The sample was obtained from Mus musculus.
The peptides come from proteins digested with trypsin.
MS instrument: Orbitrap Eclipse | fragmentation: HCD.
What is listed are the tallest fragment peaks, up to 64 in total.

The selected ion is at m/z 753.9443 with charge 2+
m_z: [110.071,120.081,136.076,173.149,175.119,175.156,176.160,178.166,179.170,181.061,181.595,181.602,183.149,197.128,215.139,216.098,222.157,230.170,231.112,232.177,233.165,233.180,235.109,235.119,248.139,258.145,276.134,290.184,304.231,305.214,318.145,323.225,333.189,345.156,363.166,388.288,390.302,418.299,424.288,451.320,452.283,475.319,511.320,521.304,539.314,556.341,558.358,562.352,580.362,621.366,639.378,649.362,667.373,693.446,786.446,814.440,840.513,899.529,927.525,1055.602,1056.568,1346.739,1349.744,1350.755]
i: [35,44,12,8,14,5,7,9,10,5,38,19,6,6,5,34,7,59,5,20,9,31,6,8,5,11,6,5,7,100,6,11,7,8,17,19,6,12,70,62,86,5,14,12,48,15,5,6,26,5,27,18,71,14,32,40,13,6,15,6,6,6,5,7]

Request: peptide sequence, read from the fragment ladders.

Converting the precursor at m/z 753.9443 (2+) to neutral mass gives 1505.874 Da.

With water plus a proton (19.018) as the starting point, the y ladder from the C-terminus reads:
y1 451.320: +432.302 = K(+304.21)
y2 580.362: +129.042 = E
y3 693.446: +113.084 = L/I
y4 840.513: +147.067 = F
y6 1055.602: +215.089 = possibly N + T, or Q + S (order not shown)
The whole peptide (MH+) lies 451.28 above the last y ion, matching F with the terminal +304.21

The b series goes from the N-terminus, and its starting value is a proton (1.007):
b1 452.283: +451.276 = F with the terminal +304.21
b2 539.314: +87.031 = S
b3 667.373: +128.059 = Q
b4 814.440: +147.067 = F
b5 927.525: +113.085 = L/I
b6 1056.568: +129.043 = E
(MH+ - H2O) less the final b ion: 432.30 = K(+304.21)

The spectrum is assigned to [TMTpro]-FSQFLEK[TMTpro], calculated mass 1505.874 Da. The steps do not tell L from I, so the letters chosen there are not shown by the ladders.

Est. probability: 99%
Fragment matches: 451.320 = y(1), 580.362 = y(2), 693.446 = y(3), 840.513 = y(4), 1055.602 = y(6), 452.283 = b(1), 539.314 = b(2), 667.373 = b(3), 814.440 = b(4), 927.525 = b(5), 1056.568 = b(6), 562.352 = y(2)-H2O, 521.304 = b(2)-H2O, 649.362 = b(3)-H2O, 424.288 = a(1), 511.320 = a(2), 639.378 = a(3), 786.446 = a(4), 899.529 = a(5), 216.098 = SQ internal, 248.139 = QF-CO internal, 276.134 = QF internal, 345.156 = SQF-H2O internal, 363.166 = SQF internal, 120.081 = imm F, 305.214 = whole tag